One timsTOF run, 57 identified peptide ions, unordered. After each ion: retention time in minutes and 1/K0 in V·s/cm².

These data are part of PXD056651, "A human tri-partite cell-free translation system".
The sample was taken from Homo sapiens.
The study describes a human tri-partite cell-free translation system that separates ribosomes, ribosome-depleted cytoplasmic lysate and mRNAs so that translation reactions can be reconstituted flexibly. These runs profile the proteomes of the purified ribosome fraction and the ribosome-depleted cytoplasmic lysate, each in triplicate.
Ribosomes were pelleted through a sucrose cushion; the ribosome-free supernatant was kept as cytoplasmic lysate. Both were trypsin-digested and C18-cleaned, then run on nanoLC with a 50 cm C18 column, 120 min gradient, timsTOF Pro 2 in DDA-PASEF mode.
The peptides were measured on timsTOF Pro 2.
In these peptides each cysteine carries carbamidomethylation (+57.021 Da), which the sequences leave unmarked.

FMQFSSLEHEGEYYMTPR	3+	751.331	79.9	0.899
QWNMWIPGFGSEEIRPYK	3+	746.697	97.4	0.984
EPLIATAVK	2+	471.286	48.5	0.809
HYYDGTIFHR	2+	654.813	36.6	0.947
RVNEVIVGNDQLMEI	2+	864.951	82.3	1.062
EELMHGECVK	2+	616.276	21.1	0.933
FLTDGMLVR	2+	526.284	72.8	0.861
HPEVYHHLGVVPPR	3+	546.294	31.9	0.884
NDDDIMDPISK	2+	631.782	53.6	0.904
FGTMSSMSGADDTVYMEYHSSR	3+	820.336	63.6	1.039
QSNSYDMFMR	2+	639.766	56.2	0.925
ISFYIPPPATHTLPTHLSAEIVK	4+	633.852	87.0	0.928
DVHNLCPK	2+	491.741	16.8	0.831
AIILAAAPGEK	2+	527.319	52.9	0.905
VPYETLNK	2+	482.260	29.7	0.811
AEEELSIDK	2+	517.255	31.7	0.827
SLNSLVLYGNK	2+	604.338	63.3	0.915
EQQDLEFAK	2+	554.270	35.4	0.914
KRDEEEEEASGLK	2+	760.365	10.7	0.985
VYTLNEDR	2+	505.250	26.8	0.856
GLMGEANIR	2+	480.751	40.7	0.825
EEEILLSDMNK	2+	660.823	61.3	0.951
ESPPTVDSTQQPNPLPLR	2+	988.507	64.9	1.126
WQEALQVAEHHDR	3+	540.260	35.8	0.794
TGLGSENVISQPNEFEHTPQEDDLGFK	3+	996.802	75.8	1.026
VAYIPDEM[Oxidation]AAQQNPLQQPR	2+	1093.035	65.1	1.183
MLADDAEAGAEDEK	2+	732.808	30.1	0.973
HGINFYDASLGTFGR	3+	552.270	75.0	0.846
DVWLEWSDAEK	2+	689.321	82.4	0.976
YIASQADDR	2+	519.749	14.3	0.832
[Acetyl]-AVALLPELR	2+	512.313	71.5	0.843
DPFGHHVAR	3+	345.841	14.5	0.682
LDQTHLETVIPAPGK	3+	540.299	59.8	0.865
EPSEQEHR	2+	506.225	7.3	0.794
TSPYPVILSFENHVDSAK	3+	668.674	81.9	0.942
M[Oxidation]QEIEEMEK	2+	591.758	25.2	0.891
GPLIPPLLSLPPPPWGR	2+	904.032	105.1	1.098
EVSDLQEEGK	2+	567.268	18.7	0.855
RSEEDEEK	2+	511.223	0.7	0.824
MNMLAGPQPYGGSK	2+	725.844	53.5	0.968
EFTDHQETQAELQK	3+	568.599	26.2	0.824
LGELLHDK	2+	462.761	28.6	0.809
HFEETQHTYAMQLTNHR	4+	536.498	33.0	0.849
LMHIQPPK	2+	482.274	33.1	0.820
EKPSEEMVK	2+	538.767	13.1	0.834
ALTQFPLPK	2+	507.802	68.0	0.833
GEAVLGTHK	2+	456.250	12.0	0.807
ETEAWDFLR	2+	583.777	79.1	0.888
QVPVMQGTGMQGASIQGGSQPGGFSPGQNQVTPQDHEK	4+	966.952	64.6	1.096
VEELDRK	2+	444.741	10.0	0.779
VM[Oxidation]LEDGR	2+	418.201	17.4	0.739
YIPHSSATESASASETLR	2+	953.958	32.5	1.118
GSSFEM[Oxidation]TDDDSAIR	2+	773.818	34.6	0.987
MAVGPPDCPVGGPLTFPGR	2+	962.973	84.5	1.111
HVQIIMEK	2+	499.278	29.3	0.859
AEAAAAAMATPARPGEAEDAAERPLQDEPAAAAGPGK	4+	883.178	54.7	1.083
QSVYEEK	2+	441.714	12.0	0.786